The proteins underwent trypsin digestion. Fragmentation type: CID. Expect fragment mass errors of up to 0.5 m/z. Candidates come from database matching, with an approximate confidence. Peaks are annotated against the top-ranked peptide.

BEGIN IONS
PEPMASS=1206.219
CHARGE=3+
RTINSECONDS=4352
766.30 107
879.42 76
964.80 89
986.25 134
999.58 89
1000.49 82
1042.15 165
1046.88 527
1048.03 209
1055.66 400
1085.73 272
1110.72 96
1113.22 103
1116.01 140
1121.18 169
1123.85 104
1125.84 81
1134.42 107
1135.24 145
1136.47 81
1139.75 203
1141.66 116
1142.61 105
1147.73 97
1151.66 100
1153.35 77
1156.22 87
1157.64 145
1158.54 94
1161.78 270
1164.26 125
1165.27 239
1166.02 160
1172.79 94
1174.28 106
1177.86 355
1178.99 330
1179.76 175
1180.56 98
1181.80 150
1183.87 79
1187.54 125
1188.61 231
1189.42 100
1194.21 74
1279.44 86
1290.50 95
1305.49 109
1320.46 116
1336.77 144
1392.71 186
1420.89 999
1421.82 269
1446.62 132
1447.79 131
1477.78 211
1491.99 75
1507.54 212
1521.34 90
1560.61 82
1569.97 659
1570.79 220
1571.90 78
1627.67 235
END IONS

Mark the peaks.
766.30 (y7) | 879.42 (y8) | 1305.49 (y12) | 1392.71 (y13) | 1507.54 (y14) | 1121.18 (y20²⁺) | 1177.86 (y21²⁺) | 1336.77 (y24²⁺) | 1420.89 (y26²⁺) | 1477.78 (y27²⁺) | 1521.34 (y28²⁺) | 1569.97 (y29²⁺) | 1139.75 (y31³⁺) | 1055.66 (b19²⁺) | 1113.22 (b20²⁺) | 1320.46 (b24²⁺) | 1147.73 (b21-H2O²⁺) | 1046.88 (y29³⁺ or b19-H2O²⁺)

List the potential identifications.
EAYDPSNPANFGLIQHQQVDSPDDVIDNAGFDK
Reliability: confident
Also possible: n/a

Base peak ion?
The peak at m/z 1420.89 is assigned to y26²⁺, which represents the last 26 residues (PANFGLIQHQQVDSPDDVIDNAGFDK), charge 2+.

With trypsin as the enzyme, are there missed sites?
Zero missed sites.

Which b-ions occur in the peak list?
b19, b20 and b24.

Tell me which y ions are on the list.
y7, y8, y12, y13, y14, y20, y21, y24, y26, y27, y28, y29 and y31.